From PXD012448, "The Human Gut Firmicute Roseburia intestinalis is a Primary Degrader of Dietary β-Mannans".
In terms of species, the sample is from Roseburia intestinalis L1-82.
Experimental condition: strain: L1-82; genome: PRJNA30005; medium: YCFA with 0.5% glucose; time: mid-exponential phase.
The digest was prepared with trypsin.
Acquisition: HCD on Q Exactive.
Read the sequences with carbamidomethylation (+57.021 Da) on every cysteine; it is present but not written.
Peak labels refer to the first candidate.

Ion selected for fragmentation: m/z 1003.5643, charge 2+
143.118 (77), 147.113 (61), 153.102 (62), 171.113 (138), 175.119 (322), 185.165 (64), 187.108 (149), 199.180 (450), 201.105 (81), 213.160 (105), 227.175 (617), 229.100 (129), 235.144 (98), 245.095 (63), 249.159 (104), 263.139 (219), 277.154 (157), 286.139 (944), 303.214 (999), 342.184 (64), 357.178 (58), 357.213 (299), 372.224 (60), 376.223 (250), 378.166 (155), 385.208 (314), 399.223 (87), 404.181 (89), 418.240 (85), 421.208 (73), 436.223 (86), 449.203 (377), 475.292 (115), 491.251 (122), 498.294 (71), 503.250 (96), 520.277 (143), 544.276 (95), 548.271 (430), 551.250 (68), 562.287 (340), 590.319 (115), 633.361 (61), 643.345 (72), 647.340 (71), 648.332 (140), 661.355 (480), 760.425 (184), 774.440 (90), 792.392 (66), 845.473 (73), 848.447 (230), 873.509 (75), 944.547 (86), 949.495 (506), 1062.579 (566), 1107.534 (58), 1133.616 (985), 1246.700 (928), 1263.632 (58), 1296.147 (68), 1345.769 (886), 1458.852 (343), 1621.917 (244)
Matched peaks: 143.118 is a2; 153.102 is b2-H2O; 171.113 is b2; 175.119 is y1; 185.165 is internal IV-CO; 213.160 is internal IV; 235.144 is internal VY-CO; 249.159 is internal YI-CO; 263.139 is internal VY; 277.154 is internal YI; 286.139 is b3; 303.214 is y2; 357.213 is a4; 376.223 is internal VYI; 378.166 is internal DVY; 385.208 is b4; 418.240 is y3; 449.203 is internal ADVY; 475.292 is internal VYIV; 491.251 is internal DVYI; 520.277 is a5; 548.271 is b5; 633.361 is a6; 643.345 is b6-H2O; 648.332 is y5; 661.355 is b6; 760.425 is b7; 848.447 is y7; 873.509 is b8; 944.547 is b9; 949.495 is y8; 1062.579 is y9; 1133.616 is y10; 1246.700 is y11; 1345.769 is y12; 1458.852 is y13; 1621.917 is y14
Suggested sequence: VADVYIVIAITSITEDKR
How sure: 0.99
Alternatives: none found
Mods: none
Molecular formula: C90H152N22O29
Monoisotopic mass: 2005.1096 Da
Cleavages seen: 14 of 17
Source protein: Acyl-CoA dehydrogenase, C-terminal domain protein (bcd, C7G575)
Species: Roseburia intestinalis
Observed mass: 2005.114 Da
Residues whose order the peaks leave open: V1-A2, S12-I13, T14-E15